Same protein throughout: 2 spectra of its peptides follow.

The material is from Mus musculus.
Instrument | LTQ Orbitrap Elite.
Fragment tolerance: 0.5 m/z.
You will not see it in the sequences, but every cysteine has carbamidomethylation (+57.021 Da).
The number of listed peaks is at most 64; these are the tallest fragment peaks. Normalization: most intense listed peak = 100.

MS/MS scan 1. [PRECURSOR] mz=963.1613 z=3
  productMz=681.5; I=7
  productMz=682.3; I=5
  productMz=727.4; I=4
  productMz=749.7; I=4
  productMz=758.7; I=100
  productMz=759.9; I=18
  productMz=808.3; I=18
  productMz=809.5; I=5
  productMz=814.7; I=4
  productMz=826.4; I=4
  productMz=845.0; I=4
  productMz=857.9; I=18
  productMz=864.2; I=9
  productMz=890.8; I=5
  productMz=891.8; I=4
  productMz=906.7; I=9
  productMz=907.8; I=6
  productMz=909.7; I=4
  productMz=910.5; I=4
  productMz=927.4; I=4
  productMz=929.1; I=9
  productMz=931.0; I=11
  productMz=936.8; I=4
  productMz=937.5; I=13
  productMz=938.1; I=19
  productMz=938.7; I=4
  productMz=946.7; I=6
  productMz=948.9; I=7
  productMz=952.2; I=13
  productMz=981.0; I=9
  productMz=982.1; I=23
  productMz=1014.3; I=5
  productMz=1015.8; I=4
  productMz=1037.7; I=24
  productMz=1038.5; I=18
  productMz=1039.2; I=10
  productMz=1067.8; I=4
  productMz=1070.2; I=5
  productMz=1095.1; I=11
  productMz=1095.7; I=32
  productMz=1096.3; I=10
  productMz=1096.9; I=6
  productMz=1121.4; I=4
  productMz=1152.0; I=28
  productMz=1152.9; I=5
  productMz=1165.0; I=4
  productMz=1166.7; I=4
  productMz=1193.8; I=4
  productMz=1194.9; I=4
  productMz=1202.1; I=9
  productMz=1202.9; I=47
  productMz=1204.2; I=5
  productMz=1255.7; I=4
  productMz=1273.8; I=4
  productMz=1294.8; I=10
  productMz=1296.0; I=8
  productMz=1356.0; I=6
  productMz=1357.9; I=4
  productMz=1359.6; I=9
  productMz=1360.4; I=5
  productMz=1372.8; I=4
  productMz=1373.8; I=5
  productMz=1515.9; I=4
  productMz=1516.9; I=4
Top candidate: VAEGQTLDLSCVVPGQAHAQVTWHKR
Certainty: 0.99
Could also be: -
Fragment matches:
- y5+, 727.4
- y13++, 758.7
- y6+, 826.4
- y24+++, 906.7
- b9-NH3+, 910.5
- b9+, 927.4
- y16++ or y7-NH3+, 937.5
- y17++, 981.0
- y18++, 1037.7
- y19++, 1095.1
- y20++, 1152.0
- y21++, 1202.1
- b12+, 1273.8
- y23++, 1294.8
- y24++, 1359.6
- b13+, 1372.8
- y13+, 1515.9
- y13+ isotope, 1516.9

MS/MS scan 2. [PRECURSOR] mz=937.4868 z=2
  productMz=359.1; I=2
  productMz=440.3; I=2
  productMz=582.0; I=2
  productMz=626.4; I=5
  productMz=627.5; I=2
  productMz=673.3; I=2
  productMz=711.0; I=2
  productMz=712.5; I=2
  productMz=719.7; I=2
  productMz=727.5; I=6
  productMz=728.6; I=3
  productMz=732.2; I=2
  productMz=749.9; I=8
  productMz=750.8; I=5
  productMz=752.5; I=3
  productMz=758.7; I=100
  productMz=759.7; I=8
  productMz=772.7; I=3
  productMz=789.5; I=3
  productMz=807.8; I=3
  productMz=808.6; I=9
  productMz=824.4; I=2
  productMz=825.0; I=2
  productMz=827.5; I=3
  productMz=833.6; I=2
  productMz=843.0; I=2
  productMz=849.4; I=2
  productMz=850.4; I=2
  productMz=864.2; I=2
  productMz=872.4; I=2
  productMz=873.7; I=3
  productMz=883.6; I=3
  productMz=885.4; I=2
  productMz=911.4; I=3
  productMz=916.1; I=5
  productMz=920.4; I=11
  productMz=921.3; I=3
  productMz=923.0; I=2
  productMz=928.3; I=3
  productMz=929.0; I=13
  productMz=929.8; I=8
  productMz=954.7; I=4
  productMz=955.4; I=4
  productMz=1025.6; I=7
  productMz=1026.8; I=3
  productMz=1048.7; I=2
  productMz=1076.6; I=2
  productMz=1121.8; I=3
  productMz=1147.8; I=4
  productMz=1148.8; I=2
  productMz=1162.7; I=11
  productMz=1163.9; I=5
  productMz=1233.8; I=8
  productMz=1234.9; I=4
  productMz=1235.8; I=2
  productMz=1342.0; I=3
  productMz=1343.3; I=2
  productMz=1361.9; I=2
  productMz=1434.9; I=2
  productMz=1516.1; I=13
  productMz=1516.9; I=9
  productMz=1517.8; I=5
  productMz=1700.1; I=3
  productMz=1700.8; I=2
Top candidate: CVVPGQAHAQVTWHKR
Certainty: 0.99
Could also be: -
Fragment matches:
- y3+, 440.3
- y4+, 626.4
- y4+ isotope, 627.5
- y5+, 727.5
- y5+ isotope, 728.6
- y13++, 758.7
- b9+, 920.4
- b9+ isotope, 921.3
- y7+, 954.7
- y8+, 1025.6
- y8+ isotope, 1026.8
- b10+, 1048.7
- b11+, 1147.8
- b11+ isotope, 1148.8
- y9+, 1162.7
- y9+ isotope, 1163.9
- y10+, 1233.8
- y10+ isotope, 1234.9
- b13+, 1434.9
- y13+, 1516.1
- y13+ isotope, 1516.9
- b15+, 1700.1

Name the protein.
Basement membrane-specific heparan sulfate proteoglycan core protein (Hspg2, Q05793).